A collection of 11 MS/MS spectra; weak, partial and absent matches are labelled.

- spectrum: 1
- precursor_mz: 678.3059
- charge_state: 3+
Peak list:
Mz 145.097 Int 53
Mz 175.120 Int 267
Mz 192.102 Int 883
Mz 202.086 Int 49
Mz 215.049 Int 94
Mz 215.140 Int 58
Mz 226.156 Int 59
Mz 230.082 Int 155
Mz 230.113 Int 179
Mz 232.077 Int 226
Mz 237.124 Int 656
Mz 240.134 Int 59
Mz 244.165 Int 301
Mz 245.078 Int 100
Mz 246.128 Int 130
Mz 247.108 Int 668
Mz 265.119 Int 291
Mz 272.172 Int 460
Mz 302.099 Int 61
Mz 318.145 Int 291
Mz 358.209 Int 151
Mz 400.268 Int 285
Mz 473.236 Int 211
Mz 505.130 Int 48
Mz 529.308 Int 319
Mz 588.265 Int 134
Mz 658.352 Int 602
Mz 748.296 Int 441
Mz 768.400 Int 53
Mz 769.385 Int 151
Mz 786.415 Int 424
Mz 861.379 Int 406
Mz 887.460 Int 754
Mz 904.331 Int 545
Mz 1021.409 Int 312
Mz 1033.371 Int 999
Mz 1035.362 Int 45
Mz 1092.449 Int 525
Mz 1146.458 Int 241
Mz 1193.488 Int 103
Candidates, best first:
1. [Formyl]-SDADRDTDEITQEEKPR, probability 0.80
2. S[Formyl]DADRDTDEITQEEKPR, probability 0.05
Too few site-determining ions to place the modification firmly.
Annotation for the first candidate:
175.120: y1+
215.140: internal IT
226.156: internal KP
230.113: internal TQ
245.078: internal DE
272.172: y2+
302.099: b3+
400.268: y3+
529.308: y4+
658.352: y5+
768.400: y6-H2O+
769.385: y6-NH3+
786.415: y6+
887.460: y7+
904.331: b8+
1033.371: b9+
1146.458: b10+

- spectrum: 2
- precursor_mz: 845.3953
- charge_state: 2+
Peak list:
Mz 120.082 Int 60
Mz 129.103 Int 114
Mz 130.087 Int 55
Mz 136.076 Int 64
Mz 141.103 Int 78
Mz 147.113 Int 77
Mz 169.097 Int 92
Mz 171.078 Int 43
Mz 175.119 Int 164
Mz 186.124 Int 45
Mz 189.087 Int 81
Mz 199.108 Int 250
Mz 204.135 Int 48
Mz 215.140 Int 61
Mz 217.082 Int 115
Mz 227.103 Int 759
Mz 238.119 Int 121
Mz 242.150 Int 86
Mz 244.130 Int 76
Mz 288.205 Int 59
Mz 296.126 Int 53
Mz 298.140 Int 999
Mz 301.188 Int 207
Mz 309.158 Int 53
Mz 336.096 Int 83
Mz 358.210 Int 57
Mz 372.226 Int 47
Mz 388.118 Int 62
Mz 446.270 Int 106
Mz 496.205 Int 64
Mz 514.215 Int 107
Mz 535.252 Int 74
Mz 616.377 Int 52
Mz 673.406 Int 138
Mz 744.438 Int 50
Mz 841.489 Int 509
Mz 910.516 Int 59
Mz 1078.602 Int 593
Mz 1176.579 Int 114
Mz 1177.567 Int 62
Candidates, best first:
1. SEPEAPAS[Phospho]PAGGISALR, probability 0.99
PTMs: phosphorylation on S8
Stretches of unproven order: S1-E2, P3-A5, P6-S8, G12-I13, S14-A15
Annotation:
175.119: y1+
189.087: a2+
217.082: b2+
288.205: y2+
296.126: b3-H2O+
298.140: internal PEA
336.096: internal PAS[Phospho]
446.270: y4+
496.205: b5-H2O+
514.215: b5+
616.377: y6+
673.406: y7+
744.438: y8+
841.489: y9+
910.516: y10-H3PO4+
1078.602: y12-H3PO4+
1176.579: y12+

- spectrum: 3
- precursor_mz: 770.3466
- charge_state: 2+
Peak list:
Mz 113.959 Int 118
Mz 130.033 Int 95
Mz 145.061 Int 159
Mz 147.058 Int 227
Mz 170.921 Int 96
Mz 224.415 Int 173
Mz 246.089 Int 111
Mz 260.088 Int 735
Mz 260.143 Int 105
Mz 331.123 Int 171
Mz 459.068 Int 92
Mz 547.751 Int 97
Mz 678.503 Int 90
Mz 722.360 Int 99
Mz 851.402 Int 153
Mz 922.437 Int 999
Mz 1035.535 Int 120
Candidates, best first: not identified

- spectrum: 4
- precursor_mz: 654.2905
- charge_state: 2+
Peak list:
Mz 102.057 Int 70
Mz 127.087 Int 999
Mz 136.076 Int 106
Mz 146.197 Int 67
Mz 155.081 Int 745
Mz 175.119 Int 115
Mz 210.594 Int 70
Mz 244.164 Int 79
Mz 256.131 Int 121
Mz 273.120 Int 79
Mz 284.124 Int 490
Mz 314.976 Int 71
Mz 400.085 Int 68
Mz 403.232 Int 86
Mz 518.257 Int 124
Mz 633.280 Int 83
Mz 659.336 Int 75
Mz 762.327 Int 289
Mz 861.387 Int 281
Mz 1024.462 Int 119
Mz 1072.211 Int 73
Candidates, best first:
1. GPEYVEDDS[Formyl]IR, probability 0.85
PTMs: formylation on S9
Stretches of unproven order: G1-P2, S9-I10
Annotation:
102.057: imm. E
127.087: a2+
136.076: imm. Y
155.081: b2+
175.119: y1+
256.131: a3+
284.124: b3+
403.232: y3+
518.257: y4+
633.280: y5+
762.327: y6+
861.387: y7+
1024.462: y8+

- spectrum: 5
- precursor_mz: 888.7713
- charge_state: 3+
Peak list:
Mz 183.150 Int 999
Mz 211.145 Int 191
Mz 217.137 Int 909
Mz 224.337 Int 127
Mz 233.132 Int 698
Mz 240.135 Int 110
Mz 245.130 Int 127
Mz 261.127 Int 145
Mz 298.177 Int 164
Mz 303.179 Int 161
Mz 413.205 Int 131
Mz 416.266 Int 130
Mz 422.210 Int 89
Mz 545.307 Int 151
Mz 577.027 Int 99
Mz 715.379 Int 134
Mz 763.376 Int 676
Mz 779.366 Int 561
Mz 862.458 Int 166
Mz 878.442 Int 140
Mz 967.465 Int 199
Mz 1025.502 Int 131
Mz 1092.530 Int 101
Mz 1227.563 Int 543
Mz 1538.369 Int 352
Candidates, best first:
1. M[Oxidation]IGQGPVHLYDPISDYVSMELQR, probability 0.90
PTMs: oxidation on M1
Stretches of unproven order: M1-I2, G3-D11, P12-D15, S18-M19, Q22-R23
Annotation:
233.132: a2+
261.127: b2+
298.177: internal PIS
303.179: y2+
413.205: internal DPIS
416.266: y3+
545.307: y4+
763.376: y6+
862.458: y7+
1025.502: y8+
1227.563: b11+

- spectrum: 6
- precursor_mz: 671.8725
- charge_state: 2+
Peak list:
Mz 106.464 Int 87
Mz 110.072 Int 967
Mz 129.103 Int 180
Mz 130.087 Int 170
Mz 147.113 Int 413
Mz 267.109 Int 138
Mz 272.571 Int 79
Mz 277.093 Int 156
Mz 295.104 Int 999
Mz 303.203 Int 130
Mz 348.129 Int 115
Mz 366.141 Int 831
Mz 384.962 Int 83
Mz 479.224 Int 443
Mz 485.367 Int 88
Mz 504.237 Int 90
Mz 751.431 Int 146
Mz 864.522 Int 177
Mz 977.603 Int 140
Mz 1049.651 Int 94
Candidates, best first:
1. [Formyl]-EHALLAYTLGVK, probability 0.85
PTMs: formylation on the N-terminus
Stretches of unproven order: E1-H2, A6-L9, G10-V11
Annotation:
110.072: imm. H
129.103: y1-H2O+
130.087: y1-NH3+
147.113: y1+
267.109: a2+
277.093: b2-H2O+
295.104: b2+
303.203: y3+
348.129: b3-H2O+
366.141: b3+
479.224: b4+
751.431: y7+
864.522: y8+
977.603: y9+

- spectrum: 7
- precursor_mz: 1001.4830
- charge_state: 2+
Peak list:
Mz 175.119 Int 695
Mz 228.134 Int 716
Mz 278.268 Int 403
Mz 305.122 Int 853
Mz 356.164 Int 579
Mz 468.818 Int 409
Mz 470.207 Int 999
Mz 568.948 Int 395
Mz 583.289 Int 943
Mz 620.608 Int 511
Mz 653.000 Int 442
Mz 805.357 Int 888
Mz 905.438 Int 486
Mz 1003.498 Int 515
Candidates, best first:
1. C[Pyro-carbamidomethyl]VINISISEVVPEGMTDR, probability 0.40
Annotation:
175.119: y1+
228.134: internal IN
356.164: b3+
470.207: b4+
583.289: b5+
805.357: y7+
1003.498: y9+

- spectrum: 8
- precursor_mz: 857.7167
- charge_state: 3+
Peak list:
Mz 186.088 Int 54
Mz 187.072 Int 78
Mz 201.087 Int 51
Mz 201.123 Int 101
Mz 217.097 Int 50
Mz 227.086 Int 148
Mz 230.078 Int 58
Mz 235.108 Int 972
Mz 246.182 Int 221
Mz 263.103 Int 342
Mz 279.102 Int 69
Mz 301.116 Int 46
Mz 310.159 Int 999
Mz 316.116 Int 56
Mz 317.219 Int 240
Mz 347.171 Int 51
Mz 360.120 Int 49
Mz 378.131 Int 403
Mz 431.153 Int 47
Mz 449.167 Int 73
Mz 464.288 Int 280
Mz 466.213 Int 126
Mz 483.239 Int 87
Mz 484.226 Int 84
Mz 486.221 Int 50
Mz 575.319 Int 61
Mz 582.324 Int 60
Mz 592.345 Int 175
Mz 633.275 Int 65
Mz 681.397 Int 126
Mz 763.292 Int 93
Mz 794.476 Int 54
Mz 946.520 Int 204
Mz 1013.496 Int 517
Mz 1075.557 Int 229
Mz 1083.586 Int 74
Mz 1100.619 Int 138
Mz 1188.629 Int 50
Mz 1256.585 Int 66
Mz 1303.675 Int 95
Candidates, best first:
1. DFDAENADNFEDIEK[Biotin]QFAVK, probability 0.90
PTMs: biotinylation on K15
Stretches of unproven order: D1-F2, E5-A7, D8-E11, D12-I13, V19-K20
Annotation:
186.088: internal NA
187.072: internal DA
201.087: internal AE
230.078: internal DN
235.108: a2+
246.182: y2+
263.103: b2+
301.116: internal NAD
316.116: internal DAE
317.219: y3+
347.171: internal QFA
360.120: b3-H2O+
378.131: b3+
431.153: b4-H2O+
449.167: b4+
464.288: y4+
466.213: internal EK[Biotin]-H2O
483.239: internal K[Biotin]Q
484.226: internal EK[Biotin]
575.319: y5-NH3+
592.345: y5+
763.292: b7+
946.520: y6+
1075.557: y7+
1303.675: y9+

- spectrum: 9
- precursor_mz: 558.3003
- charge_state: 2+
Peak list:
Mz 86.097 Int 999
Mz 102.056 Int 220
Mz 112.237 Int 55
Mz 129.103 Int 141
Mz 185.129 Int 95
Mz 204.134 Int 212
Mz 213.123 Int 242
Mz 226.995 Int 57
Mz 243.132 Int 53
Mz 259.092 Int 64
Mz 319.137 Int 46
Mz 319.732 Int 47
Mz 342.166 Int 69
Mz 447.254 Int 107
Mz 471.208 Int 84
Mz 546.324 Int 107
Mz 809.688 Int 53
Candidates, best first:
1. [Formyl]-ALEEVVSGVGK, probability 0.85
PTMs: formylation on the N-terminus
Stretches of unproven order: A1-L2, S7-V9, G10-K11
Annotation:
86.097: imm. L/I
102.056: imm. E
129.103: y1-H2O+
185.129: a2+
204.134: y2+
213.123: b2+
243.132: internal LE
259.092: internal EE
342.166: b3+
447.254: y5+
471.208: b4+
546.324: y6+

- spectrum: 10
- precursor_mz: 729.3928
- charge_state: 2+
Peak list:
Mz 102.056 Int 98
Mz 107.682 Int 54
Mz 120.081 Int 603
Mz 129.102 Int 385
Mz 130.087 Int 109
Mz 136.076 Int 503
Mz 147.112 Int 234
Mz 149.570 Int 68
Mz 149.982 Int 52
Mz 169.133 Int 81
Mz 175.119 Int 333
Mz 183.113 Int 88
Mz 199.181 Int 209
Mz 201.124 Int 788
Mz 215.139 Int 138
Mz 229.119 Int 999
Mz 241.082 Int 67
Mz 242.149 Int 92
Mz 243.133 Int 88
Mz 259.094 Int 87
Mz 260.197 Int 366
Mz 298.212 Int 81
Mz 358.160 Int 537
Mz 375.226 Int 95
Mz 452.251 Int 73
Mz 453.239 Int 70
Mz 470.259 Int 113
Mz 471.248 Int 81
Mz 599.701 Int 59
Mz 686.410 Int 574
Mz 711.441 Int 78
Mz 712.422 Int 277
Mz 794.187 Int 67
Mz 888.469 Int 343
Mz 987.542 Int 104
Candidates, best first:
1. VEEIVSDPTLS[Formyl]LK, probability 0.85
PTMs: formylation on S11
Stretches of unproven order: V1-E2, S6-D7, P8-L10
Annotation:
102.056: imm. E
129.102: y1-H2O+
130.087: y1-NH3+
147.112: y1+
201.124: a2+
215.139: internal TL
229.119: b2+
241.082: internal EE-H2O
243.133: internal EI
259.094: internal EE
260.197: y2+
358.160: b3+
375.226: y3+
453.239: b4-H2O+
471.248: b4+
686.410: y6+
888.469: y8+
987.542: y9+

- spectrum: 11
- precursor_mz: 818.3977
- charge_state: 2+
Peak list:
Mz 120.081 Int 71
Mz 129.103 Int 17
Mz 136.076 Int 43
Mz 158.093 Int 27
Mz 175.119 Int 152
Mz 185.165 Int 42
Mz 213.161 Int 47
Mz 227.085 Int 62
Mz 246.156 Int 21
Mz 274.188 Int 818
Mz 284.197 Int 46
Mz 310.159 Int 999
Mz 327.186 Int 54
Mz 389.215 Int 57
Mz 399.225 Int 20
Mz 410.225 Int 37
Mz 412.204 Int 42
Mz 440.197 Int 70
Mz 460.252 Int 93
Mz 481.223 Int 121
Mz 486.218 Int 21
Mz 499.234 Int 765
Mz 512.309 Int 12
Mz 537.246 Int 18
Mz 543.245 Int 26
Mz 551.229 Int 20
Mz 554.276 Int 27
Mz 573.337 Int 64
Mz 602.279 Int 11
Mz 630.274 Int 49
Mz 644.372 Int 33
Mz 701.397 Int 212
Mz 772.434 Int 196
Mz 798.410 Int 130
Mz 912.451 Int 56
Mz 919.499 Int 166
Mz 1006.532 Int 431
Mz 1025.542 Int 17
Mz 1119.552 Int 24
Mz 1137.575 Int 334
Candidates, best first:
1. SGK[Biotin]MSFAGAIADVR, probability 0.90
PTMs: biotinylation on K3
Stretches of unproven order: S1-K3
Annotation:
120.081: imm. F
158.093: y1-NH3+
175.119: y1+
274.188: y2+
389.215: y3+
399.225: internal IADV
412.204: internal GK[Biotin]
460.252: y4+
481.223: b3-H2O+
486.218: internal K[Biotin]M
499.234: b3+
543.245: internal GK[Biotin]M
573.337: y5+
602.279: a4+
630.274: b4+
644.372: y6+
701.397: y7+
772.434: y8+
919.499: y9+
1006.532: y10+
1137.575: y11+

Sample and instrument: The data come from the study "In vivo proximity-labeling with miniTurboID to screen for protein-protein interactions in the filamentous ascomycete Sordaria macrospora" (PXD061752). Biological source: Sordaria macrospora. enzyme=trypsin. Data were collected on Q Exactive HF. The software merged each recognised isotope cluster into one peak at charge 1.